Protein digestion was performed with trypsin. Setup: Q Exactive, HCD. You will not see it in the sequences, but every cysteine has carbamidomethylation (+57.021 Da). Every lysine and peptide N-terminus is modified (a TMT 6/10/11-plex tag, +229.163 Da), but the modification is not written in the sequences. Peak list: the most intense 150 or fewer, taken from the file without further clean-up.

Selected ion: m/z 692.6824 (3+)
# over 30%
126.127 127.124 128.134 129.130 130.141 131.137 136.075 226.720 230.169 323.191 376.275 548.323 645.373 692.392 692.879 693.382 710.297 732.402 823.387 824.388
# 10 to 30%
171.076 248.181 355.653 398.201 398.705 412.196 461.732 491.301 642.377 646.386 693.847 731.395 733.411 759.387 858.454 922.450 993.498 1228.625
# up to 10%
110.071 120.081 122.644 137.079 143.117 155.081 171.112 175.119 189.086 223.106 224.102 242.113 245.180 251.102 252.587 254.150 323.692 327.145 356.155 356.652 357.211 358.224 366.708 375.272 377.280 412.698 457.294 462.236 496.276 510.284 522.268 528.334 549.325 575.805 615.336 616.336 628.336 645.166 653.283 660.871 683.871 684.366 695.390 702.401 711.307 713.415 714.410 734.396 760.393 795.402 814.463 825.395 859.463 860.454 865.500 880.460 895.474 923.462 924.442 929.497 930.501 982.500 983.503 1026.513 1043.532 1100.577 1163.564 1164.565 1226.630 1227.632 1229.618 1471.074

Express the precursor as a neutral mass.
M = (m/z − 1.00728) × 3 = 2075.025 Da.

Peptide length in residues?
Its length is 15 residues.

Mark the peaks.
y1 +K 376.275 | y2 +D 491.301 | y3 +G 548.323 | y4 +P 645.373 | y4(2+) 323.191 | y5 +S 732.402 | y5(2+) 366.708 | y6 +Y 895.474 | y7 +S 982.500 | y11(2+) 683.871 | b3 +M[+15.9949]M[+15.9949]E 653.283 | b4 +G 710.297 | b5 +I 823.387 | b6 +V 922.450 | b7 +A 993.498 | b5-CH4SO 759.387 | b6-CH4SO 858.454 | b7-CH4SO 929.497 | b9-H2O 1163.564 | a5 795.402 | int(GI-CO) 143.117 | int(PG) 155.081 | int(TS-H2O) 171.076 | int(GI) 171.112 | int(TS) 189.086 | int(SY-CO) 223.106 | int(SPG-H2O) 224.102 | int(SPG) 242.113 | int(SY) 251.102 | imm(Y) 136.075 | cleaved tag 230.169 | reporter ion 126.127 | reporter ion 127.124 | reporter ion 128.134 | reporter ion 129.130 | reporter ion 130.141 | reporter ion 131.137 | imm(Y) iso1 137.079 | y4(2+) iso1 323.692 | y1 iso1 377.280 | y3 iso1 549.325 | y4 iso1 646.386 | y11(2+) iso1 684.366 | b4 iso1 711.307 | y5 iso1 733.411 | b5-CH4SO iso1 760.393 | b5 iso1 824.388 | b5 iso2 825.395 | b6-CH4SO iso1 859.463 | b6-CH4SO iso2 860.454 | b6 iso1 923.462 | b7-CH4SO iso1 930.501 | y7 iso1 983.503 | b9-H2O iso1 1164.565

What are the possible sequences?
M[+15.9949]M[+15.9949]EGIVATSYSPGDK
Estimated confidence: very high
Could also be: nothing close

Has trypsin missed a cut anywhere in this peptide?
Count: 0.

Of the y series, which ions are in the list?
y1, y2, y3, y4, y5, y6, y7 and y11.

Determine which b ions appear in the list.
b3, b4, b5, b6 and b7.